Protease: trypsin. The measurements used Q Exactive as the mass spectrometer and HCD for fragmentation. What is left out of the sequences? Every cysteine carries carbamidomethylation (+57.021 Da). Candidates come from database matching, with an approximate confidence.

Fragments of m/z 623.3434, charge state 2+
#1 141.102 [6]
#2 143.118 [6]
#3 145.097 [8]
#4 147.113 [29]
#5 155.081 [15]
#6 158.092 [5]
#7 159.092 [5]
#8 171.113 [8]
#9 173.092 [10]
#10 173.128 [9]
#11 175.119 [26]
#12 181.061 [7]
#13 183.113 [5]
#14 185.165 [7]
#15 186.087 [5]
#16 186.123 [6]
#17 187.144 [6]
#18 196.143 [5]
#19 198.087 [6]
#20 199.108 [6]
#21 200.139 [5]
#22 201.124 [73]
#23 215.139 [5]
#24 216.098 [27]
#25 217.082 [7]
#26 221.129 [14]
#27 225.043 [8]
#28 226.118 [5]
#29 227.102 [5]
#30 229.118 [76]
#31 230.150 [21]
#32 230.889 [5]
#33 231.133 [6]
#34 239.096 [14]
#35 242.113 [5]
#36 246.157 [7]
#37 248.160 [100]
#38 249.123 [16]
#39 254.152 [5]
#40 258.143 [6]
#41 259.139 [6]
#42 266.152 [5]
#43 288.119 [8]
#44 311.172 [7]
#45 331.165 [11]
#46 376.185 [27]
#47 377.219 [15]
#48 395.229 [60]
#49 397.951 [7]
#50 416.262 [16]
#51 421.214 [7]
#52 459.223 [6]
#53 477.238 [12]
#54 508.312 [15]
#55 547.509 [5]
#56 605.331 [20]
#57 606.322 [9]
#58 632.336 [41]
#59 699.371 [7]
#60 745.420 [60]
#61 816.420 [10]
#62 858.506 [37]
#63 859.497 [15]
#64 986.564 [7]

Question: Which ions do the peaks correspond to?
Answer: 175.119 = y1 +R, 246.157 = y2 +A, 416.262 = y4 +AV, 632.336 = y6 +SE, 745.420 = y7 +I, 858.506 = y8 +L, 986.564 = y9 +Q, 173.092 = b2 +AT, 158.092 = y1-NH3, 155.081 = b2-H2O, 242.113 = b3-H2O, 145.097 = a2, 288.119 = SEA internal

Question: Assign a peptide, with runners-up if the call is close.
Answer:
1. ATSQLISEAVAR, very high